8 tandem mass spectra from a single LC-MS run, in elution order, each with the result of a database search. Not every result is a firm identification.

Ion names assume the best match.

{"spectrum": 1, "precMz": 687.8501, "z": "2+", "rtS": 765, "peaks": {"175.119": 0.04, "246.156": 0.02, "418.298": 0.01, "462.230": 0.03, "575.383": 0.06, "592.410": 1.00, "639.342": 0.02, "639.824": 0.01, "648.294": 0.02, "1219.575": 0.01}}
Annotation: 175.119 = y1, 462.230 = y4, 246.156 = y2, 648.294 = y6
Matches:
#1 [+304.2071]-GIHDADSEAR, 90%
Monoisotopic mass: 1373.6860 Da | Species: Rattus norvegicus

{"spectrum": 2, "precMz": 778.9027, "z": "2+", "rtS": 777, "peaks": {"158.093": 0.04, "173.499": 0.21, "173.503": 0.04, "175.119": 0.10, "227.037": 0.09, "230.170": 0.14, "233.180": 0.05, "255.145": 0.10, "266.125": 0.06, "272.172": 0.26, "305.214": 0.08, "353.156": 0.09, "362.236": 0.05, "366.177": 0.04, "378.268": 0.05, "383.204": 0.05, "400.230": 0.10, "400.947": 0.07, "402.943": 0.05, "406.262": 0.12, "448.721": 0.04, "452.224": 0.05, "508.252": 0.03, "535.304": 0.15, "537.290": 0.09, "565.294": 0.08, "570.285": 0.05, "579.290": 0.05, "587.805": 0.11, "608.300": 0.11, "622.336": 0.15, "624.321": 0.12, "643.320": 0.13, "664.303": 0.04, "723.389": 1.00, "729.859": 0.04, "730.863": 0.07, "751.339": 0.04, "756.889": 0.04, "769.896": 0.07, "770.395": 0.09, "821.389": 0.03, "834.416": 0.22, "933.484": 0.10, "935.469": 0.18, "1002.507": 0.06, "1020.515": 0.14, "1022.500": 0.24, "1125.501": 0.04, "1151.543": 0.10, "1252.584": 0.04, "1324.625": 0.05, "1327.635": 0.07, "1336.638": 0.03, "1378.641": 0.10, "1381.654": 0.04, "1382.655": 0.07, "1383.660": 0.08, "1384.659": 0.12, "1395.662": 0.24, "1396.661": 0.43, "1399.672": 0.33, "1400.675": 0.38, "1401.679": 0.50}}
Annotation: 723.389 = y6, 272.172 = y2, 1022.500 = y9, 834.416 = b5, 935.469 = y8, 622.336 = b3, 535.304 = b2, 1020.515 = b7, 643.320 = b9(2+), 406.262 = b1, 624.321 = y5, 1151.543 = y10, 175.119 = y1, 400.230 = y3, 255.145 = y2-NH3, 933.484 = b6, 770.395 = parent-NH3(2+), 537.290 = y4, 353.156 = internal-SHQ, 305.214 = whole tag, 769.896 = parent-H2O(2+), 266.125 = internal-HQ, 1002.507 = b7-H2O, 579.290 = b8(2+), 383.204 = y3-NH3, 452.224 = internal-VSHQ, 570.285 = b8-H2O(2+), 378.268 = a1, 664.303 = internal-PDVSHQ, 158.093 = y1-NH3, 821.389 = y7-NH3
Matches:
#1 [+304.2071]-TESPDVSHQPR, 99%
Monoisotopic mass: 1555.7915 Da | Species: Rattus norvegicus

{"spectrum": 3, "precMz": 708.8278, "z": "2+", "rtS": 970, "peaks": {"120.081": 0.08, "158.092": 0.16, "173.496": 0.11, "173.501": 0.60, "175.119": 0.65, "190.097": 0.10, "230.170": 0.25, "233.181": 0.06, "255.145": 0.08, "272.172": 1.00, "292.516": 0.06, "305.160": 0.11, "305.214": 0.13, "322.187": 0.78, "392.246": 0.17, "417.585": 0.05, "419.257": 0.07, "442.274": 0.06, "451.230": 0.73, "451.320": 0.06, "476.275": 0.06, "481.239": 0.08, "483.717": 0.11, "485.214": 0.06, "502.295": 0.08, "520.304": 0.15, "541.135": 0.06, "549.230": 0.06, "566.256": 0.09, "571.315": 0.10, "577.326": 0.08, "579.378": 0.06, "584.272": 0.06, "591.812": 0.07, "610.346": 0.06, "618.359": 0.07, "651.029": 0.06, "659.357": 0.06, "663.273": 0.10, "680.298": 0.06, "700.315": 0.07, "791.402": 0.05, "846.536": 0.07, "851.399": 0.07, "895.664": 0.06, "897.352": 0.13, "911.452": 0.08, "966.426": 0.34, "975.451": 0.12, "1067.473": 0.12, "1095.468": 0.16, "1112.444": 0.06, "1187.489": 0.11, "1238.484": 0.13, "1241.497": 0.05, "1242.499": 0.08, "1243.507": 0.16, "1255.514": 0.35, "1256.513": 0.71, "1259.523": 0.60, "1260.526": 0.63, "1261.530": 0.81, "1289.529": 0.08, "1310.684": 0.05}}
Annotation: 322.187 = y2, 451.230 = y3, 175.119 = y1, 966.426 = b6, 392.246 = b1, 158.092 = y1-NH3, 1095.468 = b7, 520.304 = b2, 305.214 = whole tag, 897.352 = y7, 1067.473 = a7, 305.160 = y2-NH3, 663.273 = y5-NH3, 566.256 = y4, 120.081 = Imm-F, 502.295 = b2-H2O, 577.326 = b3, 700.315 = parent-NH3(2+), 851.399 = b5, 549.230 = y4-NH3, 680.298 = y5
Matches:
#1 [+304.2071]-SQGC[+57.0215]NDEFR, 99%
Monoisotopic mass: 1415.6424 Da | Species: Rattus norvegicus

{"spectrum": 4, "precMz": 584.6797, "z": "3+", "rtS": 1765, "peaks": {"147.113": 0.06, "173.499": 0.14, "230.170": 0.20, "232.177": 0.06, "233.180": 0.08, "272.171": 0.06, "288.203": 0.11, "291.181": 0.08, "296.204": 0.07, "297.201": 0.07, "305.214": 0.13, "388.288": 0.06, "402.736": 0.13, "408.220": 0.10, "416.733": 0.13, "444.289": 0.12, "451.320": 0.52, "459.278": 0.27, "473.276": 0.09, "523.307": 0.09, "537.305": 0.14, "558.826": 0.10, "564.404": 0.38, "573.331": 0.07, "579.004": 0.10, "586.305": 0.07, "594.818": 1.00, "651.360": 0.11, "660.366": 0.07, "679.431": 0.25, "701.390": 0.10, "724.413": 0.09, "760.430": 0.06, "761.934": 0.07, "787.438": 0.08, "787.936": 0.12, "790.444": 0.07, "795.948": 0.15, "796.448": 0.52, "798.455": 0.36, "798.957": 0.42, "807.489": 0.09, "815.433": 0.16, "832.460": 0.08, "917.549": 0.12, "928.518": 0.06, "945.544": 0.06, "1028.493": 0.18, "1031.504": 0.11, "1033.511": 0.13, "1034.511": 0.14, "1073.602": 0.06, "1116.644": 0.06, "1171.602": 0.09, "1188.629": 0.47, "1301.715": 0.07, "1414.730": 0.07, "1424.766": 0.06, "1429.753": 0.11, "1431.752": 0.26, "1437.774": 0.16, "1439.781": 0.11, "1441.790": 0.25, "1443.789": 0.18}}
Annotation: 594.818 = b7(2+), 451.320 = y1, 1188.629 = b7, 564.404 = y2, 679.431 = y3, 537.305 = b6(2+), 305.214 = whole tag, 917.549 = a5, 651.360 = b8(2+), 701.390 = b3-NH3, 579.004 = parent-NH3(3+), 1171.602 = b7-NH3, 473.276 = b5(2+), 807.489 = y4, 573.331 = b2-NH3, 586.305 = b7-NH3(2+), 1301.715 = b8, 945.544 = b5, 928.518 = b5-NH3, 1073.602 = b6
Matches:
#1 [+304.2071]-REQARQDLK[+304.2071], 75%
#2 anything else, 25%

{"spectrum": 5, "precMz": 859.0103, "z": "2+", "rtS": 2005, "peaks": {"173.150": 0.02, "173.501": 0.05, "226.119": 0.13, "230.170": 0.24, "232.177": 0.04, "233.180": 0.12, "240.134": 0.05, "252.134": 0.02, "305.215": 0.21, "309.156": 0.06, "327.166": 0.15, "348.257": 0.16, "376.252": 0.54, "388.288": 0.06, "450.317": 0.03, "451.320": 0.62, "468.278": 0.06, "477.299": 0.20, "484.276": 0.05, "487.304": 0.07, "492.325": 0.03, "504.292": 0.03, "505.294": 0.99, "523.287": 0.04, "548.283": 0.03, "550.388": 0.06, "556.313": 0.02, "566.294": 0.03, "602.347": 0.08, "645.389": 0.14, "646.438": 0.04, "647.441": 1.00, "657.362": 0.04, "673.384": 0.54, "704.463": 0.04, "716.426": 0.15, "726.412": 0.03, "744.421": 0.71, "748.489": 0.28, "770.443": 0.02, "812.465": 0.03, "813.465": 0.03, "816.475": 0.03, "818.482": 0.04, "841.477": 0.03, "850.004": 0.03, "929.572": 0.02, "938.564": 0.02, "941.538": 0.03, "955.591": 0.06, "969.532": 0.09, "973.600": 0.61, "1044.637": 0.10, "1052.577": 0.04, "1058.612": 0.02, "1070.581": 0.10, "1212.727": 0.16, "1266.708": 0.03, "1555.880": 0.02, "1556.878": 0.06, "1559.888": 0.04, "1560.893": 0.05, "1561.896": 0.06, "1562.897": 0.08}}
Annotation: 647.441 = y3, 505.294 = b2, 744.421 = b5, 451.320 = y1, 973.600 = y6, 376.252 = b1, 673.384 = b4, 748.489 = y4, 305.215 = whole tag, 477.299 = a2, 348.257 = a1, 1212.727 = y9, 327.166 = internal-PQT, 716.426 = a5, 645.389 = a4, 226.119 = internal-PQ, 1044.637 = y7, 1070.581 = b8, 969.532 = b7, 602.347 = b3, 487.304 = y6(2+), 955.591 = y6-H2O, 550.388 = y2, 309.156 = internal-PQT-H2O, 240.134 = internal-PAA, 523.287 = internal-PQTPV, 1052.577 = b8-H2O, 566.294 = internal-PAAPQT, 941.538 = a7, 1266.708 = b10, 850.004 = parent-H2O(2+), 726.412 = b5-H2O, 841.477 = b6
Matches:
#1 [+304.2071]-AEPAAPQTPVK[+304.2071], 99%
Monoisotopic mass: 1716.0067 Da | Species: Rattus norvegicus

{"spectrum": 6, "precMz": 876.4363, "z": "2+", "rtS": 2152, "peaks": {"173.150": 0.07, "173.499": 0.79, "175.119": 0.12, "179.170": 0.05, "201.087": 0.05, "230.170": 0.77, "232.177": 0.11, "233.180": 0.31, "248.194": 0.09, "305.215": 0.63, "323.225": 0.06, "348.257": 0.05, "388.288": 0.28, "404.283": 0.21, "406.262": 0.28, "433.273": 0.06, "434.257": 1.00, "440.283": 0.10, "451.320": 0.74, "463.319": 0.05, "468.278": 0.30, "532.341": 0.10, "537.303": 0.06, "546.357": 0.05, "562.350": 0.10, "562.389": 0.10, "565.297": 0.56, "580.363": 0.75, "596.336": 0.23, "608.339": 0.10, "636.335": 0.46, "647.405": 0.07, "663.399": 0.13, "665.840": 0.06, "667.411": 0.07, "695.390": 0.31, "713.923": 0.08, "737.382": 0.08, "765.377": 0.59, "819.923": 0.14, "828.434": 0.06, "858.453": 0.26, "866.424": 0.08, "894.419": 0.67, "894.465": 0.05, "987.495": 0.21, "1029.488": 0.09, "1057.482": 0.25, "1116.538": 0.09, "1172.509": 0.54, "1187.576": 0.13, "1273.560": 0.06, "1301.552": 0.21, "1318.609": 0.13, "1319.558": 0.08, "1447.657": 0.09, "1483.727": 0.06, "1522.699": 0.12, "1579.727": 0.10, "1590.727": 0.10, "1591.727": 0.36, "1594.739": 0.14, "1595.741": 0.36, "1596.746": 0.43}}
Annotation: 434.257 = b1, 580.363 = y2, 451.320 = y1, 894.419 = b5, 305.215 = whole tag, 765.377 = b4, 565.297 = b2, 1172.509 = b7, 636.335 = b3, 695.390 = y3, 406.262 = a1, 858.453 = y4, 1057.482 = b6, 1301.552 = b8, 987.495 = y5, 1318.609 = y8, 1187.576 = y7, 608.339 = a3, 562.350 = y2-H2O, 1116.538 = y6, 1029.488 = a6, 866.424 = a5, 737.382 = a4, 1273.560 = a8, 537.303 = a2, 201.087 = internal-AE
Matches:
#1 [+304.2071]-EMAEEYDEK[+304.2071], 99%
Monoisotopic mass: 1750.8581 Da | Species: Rattus norvegicus

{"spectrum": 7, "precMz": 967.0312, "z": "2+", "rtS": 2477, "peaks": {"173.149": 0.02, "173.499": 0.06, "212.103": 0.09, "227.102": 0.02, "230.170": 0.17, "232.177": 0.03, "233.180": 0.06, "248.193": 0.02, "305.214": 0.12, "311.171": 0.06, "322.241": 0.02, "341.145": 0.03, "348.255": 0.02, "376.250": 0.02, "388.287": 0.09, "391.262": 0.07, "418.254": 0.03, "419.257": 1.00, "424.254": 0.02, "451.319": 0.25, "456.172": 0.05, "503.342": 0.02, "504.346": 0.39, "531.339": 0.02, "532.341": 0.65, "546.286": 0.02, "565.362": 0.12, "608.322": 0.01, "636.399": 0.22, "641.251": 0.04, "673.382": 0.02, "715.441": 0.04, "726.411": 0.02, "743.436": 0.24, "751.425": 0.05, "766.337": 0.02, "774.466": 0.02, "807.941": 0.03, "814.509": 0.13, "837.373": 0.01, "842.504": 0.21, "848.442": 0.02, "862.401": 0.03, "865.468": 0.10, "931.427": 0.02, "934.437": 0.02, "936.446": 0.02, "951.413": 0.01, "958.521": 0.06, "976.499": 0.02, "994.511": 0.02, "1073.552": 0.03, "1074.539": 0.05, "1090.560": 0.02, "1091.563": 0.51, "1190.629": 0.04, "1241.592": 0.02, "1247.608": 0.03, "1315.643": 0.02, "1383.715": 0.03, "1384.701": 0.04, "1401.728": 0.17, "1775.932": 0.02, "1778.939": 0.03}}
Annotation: 419.257 = b1, 532.341 = b2, 1091.563 = y7, 504.346 = a2, 451.319 = y1, 743.436 = b4, 636.399 = y3, 842.504 = b5, 1401.728 = y10, 814.509 = a5, 565.362 = y2, 305.214 = whole tag, 865.468 = y5, 212.103 = internal-PN, 391.262 = a1, 311.171 = internal-PNV, 958.521 = parent-NH3(2+), 456.172 = internal-PEND, 1074.539 = y7-NH3, 751.425 = y4, 641.251 = internal-PENDAN, 1384.701 = y10-NH3, 715.441 = a4, 1190.629 = y8, 1073.552 = y7-H2O, 341.145 = internal-PEN, 1383.715 = y10-H2O, 994.511 = y6, 726.411 = b4-NH3, 848.442 = y5-NH3, 546.286 = y7(2+), 227.102 = internal-PE, 976.499 = y6-H2O, 424.254 = internal-IPNV
Matches:
#1 [+304.2071]-NIPNVPENDANK[+304.2071], 99%
Monoisotopic mass: 1932.0562 Da

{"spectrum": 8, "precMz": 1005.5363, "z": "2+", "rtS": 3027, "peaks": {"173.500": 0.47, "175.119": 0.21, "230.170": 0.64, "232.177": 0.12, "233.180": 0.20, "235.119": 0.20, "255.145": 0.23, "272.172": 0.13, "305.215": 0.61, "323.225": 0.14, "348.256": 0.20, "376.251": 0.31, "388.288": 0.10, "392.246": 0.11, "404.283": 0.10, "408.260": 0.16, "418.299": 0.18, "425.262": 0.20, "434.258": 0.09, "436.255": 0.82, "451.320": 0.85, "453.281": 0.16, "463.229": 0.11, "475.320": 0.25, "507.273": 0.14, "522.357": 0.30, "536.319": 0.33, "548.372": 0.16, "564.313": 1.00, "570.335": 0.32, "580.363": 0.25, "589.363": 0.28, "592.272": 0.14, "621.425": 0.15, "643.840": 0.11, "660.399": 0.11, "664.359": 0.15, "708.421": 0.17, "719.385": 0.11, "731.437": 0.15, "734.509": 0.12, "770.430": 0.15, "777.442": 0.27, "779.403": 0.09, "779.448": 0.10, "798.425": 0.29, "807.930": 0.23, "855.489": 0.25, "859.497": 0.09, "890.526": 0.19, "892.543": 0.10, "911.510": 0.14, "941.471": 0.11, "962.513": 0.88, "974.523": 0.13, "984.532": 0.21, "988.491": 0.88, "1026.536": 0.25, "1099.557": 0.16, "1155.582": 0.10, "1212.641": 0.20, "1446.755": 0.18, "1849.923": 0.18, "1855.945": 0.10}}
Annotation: 564.313 = b2, 451.320 = y1, 436.255 = b1, 305.215 = whole tag, 536.319 = a2, 798.425 = b4, 855.489 = y4, 1026.536 = b6, 580.363 = y2, 984.532 = y5, 1212.641 = y7, 1446.755 = y9, 708.421 = y3, 408.260 = a1, 1099.557 = y6, 770.430 = a4, 592.272 = internal-PHLDE, 911.510 = b5, 463.229 = internal-PHLD, 1155.582 = b7, 779.403 = y10-NH3(2+)
Matches:
#1 [+304.2071]-MQPHLDEFQEK[+304.2071], 99%
Monoisotopic mass: 2009.0537 Da | Species: Rattus norvegicus

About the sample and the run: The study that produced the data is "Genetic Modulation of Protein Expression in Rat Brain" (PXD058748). The specimen is from Rattus norvegicus. Brain proteomes of two parental rat strains and 29 HXB/BXH recombinant inbred strains were profiled by TMT-based proteomics to map genetic regulation of protein expression. Runs are fractions of pooled TMT-labelled samples, so individual strains are mixed within each run. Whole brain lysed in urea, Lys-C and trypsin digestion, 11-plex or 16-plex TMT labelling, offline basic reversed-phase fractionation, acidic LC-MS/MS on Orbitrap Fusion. Sample conditions: material: whole brain. Enzyme used for proteolysis: trypsin. MS2 spectra: HCD, acquired on Orbitrap Fusion.